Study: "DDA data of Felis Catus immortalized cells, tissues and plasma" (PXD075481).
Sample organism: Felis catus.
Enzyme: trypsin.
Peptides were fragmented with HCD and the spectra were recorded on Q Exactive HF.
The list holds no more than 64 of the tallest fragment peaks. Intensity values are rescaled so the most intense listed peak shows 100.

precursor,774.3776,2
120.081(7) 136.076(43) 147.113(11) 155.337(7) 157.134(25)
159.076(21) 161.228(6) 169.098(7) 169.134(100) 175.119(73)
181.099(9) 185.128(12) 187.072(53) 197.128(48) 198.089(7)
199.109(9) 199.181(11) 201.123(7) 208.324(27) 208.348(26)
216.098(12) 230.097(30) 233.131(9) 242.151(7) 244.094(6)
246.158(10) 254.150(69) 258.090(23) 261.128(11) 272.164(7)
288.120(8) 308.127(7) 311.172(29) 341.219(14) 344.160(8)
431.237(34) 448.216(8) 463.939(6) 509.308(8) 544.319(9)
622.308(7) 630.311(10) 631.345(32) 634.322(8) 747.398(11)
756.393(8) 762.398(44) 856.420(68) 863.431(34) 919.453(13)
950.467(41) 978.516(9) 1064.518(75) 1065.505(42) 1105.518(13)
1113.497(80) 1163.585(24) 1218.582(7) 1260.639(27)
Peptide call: GETPVNSTMSIGQAR
ID confidence: firm, 99%
Modifications: none
Theoretical neutral mass: 1546.7410 Da
Error: -0.2 ppm
Taxon: Felis catus
Residues whose order the peaks leave open: G1-E2, G12-Q13
Ions assigned:
120.081(7)(none) 136.076(43)(none) 147.113(11)(none) 155.337(7)(none) 157.134(25)(none)
159.076(21)(a2) 161.228(6)(none) 169.098(7)(none) 169.134(100)(none) 175.119(73)(y1)
181.099(9)(none) 185.128(12)(none) 187.072(53)(b2) 197.128(48)(none) 198.089(7)(none)
199.109(9)(none) 199.181(11)(none) 201.123(7)(none) 208.324(27)(none) 208.348(26)(none)
216.098(12)(none) 230.097(30)(none) 233.131(9)(none) 242.151(7)(none) 244.094(6)(none)
246.158(10)(y2) 254.150(69)(none) 258.090(23)(none) 261.128(11)(none) 272.164(7)(none)
288.120(8)(b3) 308.127(7)(none) 311.172(29)(internal PVN) 341.219(14)(none) 344.160(8)(none)
431.237(34)(y4) 448.216(8)(none) 463.939(6)(none) 509.308(8)(none) 544.319(9)(y5)
622.308(7)(y12-NH3^2+) 630.311(10)(none) 631.345(32)(y6) 634.322(8)(none) 747.398(11)(none)
756.393(8)(none) 762.398(44)(y7) 856.420(68)(none) 863.431(34)(y8) 919.453(13)(none)
950.467(41)(y9) 978.516(9)(none) 1064.518(75)(y10) 1065.505(42)(none) 1105.518(13)(none)
1113.497(80)(none) 1163.585(24)(y11) 1218.582(7)(none) 1260.639(27)(y12)